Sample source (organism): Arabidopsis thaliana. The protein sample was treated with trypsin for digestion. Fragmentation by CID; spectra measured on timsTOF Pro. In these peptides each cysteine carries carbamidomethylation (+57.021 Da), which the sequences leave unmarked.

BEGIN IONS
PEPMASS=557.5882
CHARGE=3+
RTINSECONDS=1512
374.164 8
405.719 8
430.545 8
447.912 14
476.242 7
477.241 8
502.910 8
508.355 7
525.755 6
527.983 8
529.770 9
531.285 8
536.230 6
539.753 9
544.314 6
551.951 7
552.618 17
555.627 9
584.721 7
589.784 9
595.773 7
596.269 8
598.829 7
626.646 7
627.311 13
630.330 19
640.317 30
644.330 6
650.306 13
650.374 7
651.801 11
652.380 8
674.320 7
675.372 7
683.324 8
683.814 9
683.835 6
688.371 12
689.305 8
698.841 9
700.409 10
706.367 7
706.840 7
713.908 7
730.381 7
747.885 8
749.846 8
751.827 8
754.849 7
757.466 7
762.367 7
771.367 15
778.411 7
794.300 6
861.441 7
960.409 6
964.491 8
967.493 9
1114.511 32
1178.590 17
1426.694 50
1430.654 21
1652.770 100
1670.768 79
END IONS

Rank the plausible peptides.
EDFTKREDGEWMK
Probability: 0.99

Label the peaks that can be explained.
y(5) at 650.306; y(10)++ at 640.317; y(11) at 1426.694; y(12)++ at 771.367; b(9)++ at 539.753; y(6)-H2O++ at 374.164; y(12)-H2O++ at 762.367; precursor at 1670.768